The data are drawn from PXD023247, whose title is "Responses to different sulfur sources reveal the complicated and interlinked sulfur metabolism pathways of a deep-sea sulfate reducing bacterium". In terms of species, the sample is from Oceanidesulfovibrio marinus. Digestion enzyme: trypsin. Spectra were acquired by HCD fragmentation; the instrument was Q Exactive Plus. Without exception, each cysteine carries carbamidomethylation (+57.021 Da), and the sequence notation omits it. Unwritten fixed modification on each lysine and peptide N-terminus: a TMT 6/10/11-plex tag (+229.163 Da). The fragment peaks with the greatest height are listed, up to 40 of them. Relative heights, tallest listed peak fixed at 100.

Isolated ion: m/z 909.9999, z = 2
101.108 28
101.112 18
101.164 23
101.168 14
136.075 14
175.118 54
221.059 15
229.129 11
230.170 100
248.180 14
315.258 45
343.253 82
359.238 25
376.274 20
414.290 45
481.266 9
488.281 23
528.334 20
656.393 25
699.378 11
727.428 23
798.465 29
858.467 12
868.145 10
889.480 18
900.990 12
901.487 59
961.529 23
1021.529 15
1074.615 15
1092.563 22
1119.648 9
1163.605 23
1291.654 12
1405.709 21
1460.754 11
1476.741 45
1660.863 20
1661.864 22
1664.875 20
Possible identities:
  IANQAAYLQEEIAR: 99%
Formula: C77[13C]4H132N21[15N]O25; Mass error: +0.8 ppm; Bond coverage: 11 of 13; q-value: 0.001; Protein match: GAF domain-containing protein (DQK91_13385, A0A6P1ZES4); Residues: 172-185; Species: Oceanidesulfovibrio marinus; Neutral mass: 1817.985 Da; Peptide ends: one end was not made by the enzyme
Interpreted peaks: [(230.170, "tag ion"), (343.253, "b1"), (901.487, "precursor-NH3^2+"), (175.118, "y1"), (315.258, "a1"), (414.290, "b2"), (1476.741, "y13"), (798.465, "b6"), (656.393, "b4"), (359.238, "y3"), (488.281, "y4"), (727.428, "b5"), (961.529, "b7"), (1163.605, "y10"), (1092.563, "y9"), (1405.709, "y12"), (528.334, "b3"), (1021.529, "y8"), (1074.615, "b8"), (136.075, "imm. Y"), (858.467, "y7"), (900.990, "precursor-H2O^2+"), (1291.654, "y11"), (1460.754, "b11"), (229.129, "y2-NH3")]